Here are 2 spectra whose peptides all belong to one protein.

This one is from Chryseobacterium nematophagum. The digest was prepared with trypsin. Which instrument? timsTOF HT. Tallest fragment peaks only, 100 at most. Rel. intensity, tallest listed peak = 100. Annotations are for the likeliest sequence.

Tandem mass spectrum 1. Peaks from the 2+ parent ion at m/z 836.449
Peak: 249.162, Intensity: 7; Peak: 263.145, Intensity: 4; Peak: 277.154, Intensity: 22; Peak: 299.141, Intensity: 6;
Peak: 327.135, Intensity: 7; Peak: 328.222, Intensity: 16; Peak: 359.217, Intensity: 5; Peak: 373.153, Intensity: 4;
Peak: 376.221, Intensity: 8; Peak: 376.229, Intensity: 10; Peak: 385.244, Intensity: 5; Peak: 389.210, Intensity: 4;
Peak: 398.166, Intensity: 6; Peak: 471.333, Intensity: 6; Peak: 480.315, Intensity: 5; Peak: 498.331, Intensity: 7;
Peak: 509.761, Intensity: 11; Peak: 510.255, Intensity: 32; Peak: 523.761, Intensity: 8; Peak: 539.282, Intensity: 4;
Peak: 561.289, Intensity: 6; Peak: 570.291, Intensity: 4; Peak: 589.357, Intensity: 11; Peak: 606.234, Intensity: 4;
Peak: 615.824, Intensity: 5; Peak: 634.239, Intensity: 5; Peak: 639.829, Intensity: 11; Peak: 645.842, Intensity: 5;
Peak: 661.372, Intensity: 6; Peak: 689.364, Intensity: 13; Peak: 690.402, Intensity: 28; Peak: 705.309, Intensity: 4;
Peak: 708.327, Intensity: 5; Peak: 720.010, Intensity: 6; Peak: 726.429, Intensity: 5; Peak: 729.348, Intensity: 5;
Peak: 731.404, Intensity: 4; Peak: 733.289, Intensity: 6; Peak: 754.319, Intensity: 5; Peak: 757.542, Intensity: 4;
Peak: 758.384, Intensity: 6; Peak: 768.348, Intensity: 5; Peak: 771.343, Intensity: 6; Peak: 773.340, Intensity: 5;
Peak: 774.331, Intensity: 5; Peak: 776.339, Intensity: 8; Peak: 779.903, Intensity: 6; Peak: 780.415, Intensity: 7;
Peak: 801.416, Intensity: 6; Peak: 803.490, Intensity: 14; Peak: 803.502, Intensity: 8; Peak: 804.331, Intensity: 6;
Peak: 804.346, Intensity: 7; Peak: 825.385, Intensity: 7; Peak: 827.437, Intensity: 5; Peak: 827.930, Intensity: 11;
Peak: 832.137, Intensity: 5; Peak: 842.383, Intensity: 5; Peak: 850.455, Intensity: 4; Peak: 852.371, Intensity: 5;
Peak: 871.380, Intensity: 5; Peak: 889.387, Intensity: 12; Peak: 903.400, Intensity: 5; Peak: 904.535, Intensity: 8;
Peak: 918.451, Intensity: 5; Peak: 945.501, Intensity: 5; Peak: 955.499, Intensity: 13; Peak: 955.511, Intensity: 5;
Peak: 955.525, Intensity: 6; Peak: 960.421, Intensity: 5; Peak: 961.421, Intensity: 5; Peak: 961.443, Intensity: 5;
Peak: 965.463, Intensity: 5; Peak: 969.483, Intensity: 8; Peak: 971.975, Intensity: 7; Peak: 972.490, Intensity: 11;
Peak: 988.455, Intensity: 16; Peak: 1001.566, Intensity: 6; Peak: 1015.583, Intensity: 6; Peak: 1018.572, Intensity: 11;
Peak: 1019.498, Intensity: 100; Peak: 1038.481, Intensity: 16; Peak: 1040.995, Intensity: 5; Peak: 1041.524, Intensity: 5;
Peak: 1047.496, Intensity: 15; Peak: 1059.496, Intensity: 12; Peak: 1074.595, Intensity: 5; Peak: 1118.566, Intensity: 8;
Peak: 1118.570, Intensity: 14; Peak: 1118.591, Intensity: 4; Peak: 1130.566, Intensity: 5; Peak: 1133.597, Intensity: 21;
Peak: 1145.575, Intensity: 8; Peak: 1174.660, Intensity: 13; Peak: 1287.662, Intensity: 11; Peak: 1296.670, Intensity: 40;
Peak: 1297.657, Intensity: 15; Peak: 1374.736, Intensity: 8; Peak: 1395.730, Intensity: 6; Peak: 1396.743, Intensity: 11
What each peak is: 249.162 = a_2, 277.154 = b_2, 376.221 = b_3, 539.282 = b_4, 589.357 = y_5, 639.829 = y_11-H2O^2, 689.364 = y_12-H2O^2, 690.402 = y_6, 768.348 = b_6, 779.903 = y_13^2, 803.490 = y_7, 827.437 = p-H2O^2, 827.930 = p-NH3^2, 852.371 = b_7-NH3, 904.535 = y_8, 965.463 = b_8-NH3, 1001.566 = y_9-NH3, 1018.572 = y_9, 1133.597 = y_10, 1296.670 = y_11, 1297.657 = b_11, 1395.730 = y_12
Candidate sequences:
1. IYVYDNTLTTLDIK, firm, 99%

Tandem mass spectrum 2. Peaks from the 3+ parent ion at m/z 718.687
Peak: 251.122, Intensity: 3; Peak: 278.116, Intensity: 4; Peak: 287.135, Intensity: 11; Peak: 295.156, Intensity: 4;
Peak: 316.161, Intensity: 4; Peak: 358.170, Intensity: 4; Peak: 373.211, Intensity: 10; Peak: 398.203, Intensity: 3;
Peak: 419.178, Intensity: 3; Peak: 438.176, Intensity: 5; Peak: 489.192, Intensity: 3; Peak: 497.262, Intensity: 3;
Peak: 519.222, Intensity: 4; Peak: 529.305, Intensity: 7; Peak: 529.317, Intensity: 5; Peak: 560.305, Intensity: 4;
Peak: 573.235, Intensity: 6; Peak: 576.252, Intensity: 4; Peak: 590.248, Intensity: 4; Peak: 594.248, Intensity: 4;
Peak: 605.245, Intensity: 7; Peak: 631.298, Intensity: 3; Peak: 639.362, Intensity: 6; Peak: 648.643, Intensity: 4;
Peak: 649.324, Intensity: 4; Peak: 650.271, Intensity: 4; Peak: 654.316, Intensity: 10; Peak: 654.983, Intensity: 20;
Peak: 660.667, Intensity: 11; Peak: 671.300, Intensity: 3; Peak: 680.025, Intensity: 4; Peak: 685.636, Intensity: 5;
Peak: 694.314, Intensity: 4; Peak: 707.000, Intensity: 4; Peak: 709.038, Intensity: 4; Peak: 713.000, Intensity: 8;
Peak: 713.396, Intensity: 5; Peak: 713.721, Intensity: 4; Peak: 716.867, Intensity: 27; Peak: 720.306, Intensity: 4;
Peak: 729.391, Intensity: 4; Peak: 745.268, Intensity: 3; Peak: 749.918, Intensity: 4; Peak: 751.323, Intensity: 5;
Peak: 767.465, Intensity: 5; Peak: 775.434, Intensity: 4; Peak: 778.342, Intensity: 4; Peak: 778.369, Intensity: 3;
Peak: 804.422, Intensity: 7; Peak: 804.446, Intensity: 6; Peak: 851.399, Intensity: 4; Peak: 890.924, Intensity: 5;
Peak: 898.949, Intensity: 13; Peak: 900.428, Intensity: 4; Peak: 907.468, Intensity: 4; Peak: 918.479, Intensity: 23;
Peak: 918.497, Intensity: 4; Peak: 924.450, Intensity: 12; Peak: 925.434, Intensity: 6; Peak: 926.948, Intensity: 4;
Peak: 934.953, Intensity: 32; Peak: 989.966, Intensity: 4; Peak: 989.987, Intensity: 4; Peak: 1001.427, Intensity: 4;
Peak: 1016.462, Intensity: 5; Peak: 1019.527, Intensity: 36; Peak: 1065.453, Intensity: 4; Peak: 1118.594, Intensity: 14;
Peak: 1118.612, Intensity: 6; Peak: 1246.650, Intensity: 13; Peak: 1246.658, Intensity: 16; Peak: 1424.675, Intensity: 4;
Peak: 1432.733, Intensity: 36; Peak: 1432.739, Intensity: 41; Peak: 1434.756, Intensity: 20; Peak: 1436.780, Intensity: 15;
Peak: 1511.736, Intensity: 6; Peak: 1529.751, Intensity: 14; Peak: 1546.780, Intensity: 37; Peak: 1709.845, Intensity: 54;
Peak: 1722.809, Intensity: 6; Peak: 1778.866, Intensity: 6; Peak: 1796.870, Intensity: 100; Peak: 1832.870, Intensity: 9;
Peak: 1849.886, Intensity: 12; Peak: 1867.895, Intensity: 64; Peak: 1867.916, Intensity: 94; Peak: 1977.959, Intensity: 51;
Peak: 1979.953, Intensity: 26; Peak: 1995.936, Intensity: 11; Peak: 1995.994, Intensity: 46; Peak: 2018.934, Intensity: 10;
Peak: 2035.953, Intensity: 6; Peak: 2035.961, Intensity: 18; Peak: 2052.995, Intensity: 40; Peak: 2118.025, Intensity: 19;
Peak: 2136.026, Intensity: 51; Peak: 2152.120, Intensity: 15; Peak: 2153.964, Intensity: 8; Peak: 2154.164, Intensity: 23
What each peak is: 287.135 = b_3, 358.170 = b_4, 373.211 = y_3, 529.305 = y_4, 590.248 = b_6-H2O, 639.362 = y_5-H2O, 713.000 = p-NH3^3, 716.867 = y_11^2, 804.446 = y_6, 898.949 = y_14^2, 918.479 = y_7, 925.434 = y_15-H2O^2, 989.966 = y_16-NH3^2, 1019.527 = y_8, 1118.594 = y_9, 1246.650 = y_10, 1432.733 = y_11, 1529.751 = y_12-NH3, 1546.780 = y_12, 1709.845 = y_13, 1778.866 = y_14-H2O, 1796.870 = y_14, 1849.886 = y_15-H2O, 1867.916 = y_15, 1977.959 = y_16-H2O, 1995.994 = y_16, 2035.961 = y_17-NH3, 2052.995 = y_17
Candidate sequences:
1. TGQASYNWQVTNFQRPEK, firm, 99%

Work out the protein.
T9SS C-terminal target domain-containing protein (D1632_01235, A0A3M7LGC4).

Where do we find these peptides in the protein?
TGQASYNWQVTNFQRPEK (354-371), IYVYDNTLTTLDIK (785-798).

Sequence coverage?
Sequence coverage: 32/946 residues, 3%.